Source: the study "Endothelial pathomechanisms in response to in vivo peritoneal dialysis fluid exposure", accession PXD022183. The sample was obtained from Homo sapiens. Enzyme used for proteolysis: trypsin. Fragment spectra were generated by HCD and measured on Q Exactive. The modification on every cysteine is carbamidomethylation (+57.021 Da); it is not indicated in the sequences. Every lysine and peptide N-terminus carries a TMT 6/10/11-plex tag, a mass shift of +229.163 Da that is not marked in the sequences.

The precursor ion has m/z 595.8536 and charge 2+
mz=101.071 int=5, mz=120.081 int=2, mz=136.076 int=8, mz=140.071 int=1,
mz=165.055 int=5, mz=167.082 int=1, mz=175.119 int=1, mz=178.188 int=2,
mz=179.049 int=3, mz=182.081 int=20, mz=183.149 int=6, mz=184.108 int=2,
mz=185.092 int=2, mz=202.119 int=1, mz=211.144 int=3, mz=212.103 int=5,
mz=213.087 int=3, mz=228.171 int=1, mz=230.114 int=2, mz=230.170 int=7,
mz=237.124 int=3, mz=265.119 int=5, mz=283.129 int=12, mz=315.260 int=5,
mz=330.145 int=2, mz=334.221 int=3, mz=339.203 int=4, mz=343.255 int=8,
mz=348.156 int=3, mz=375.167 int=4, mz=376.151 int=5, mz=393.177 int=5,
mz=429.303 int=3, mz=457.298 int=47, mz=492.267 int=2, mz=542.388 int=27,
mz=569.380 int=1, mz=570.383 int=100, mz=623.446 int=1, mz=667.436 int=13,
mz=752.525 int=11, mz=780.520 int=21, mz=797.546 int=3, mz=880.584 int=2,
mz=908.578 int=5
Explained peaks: 182.081 -> y1; 283.129 -> y2; 343.255 -> b1; 457.298 -> b2; 570.383 -> b3; 667.436 -> b4; 780.520 -> b5; 908.578 -> b6; 265.119 -> y2-H2O; 393.177 -> y3-H2O; 315.260 -> a1; 429.303 -> a2; 542.388 -> a3; 752.525 -> a5; 880.584 -> a6; 183.149 -> internal LP-CO; 202.119 -> internal QT-CO; 211.144 -> internal LP; 212.103 -> internal QT-H2O; 230.114 -> internal QT; 339.203 -> internal PIQ; 101.071 -> Imm-Q; 136.076 -> Imm-Y; 230.170 -> whole tag
Match: INLPIQTY, very high
PTMs: only the fixed ones
Elemental formula: C53[13C]4H92N11[15N]O15
Theoretical neutral mass: 1189.6910 Da
Share of listed intensity explained: 86%
Bond coverage: 7 of 7
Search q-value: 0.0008
Source protein: Desmin (DES, P17661)
Location: 416-423
Organism: Homo sapiens
Neutral mass: 1189.693 Da
Specificity: one end was not made by the enzyme